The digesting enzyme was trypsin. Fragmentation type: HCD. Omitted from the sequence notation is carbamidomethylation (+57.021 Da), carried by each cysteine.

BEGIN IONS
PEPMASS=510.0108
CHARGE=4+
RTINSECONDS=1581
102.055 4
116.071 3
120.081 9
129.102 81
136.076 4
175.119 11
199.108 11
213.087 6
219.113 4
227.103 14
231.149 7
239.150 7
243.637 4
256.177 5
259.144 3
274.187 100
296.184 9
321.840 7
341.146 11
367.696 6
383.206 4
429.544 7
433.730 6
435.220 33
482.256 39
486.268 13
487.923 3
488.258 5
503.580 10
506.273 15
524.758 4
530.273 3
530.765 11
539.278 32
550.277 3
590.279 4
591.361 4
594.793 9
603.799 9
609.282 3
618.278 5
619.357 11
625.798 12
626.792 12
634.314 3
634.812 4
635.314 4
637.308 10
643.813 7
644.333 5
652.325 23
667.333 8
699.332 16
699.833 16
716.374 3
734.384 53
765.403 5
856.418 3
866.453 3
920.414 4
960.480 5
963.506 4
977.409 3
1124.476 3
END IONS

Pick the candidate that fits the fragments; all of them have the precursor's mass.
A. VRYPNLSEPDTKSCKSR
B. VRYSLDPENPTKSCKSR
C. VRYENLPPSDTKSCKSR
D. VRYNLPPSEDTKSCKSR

Answer B: VRYSLDPENPTKSCKSR. Per candidate, the matched b and y ions number 8 for A, 20 for B, 8 for C and 8 for D.

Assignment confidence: near certain, 99%
Fragment annotation: y1+ at 175.119, y4+ at 550.277, y5+ at 637.308, y6+ at 765.403, y6++ at 383.206, y7+ at 866.453, y7++ at 433.730, y8+ at 963.506, y8++ at 482.256, y8+++ at 321.840, y9++ at 539.278, y10++ at 603.799, y11++ at 652.325, y11+++ at 435.220, b2+ at 256.177, b4+ at 506.273, b5+ at 619.357, b6+ at 734.384, b6++ at 367.696, b8+ at 960.480, y9-H2O++ at 530.273, y9-NH3++ at 530.765, y10-H2O++ at 594.793, y11-NH3++ at 643.813, b2-NH3+ at 239.150, b2-NH3++ at 120.081, b4-H2O+ at 488.258, b6-H2O+ at 716.374, a5+ at 591.361, int. PT at 199.108, int. DP at 213.087, int. PE at 227.103, int. PEN at 341.146, imm. E at 102.055, imm. Y at 136.076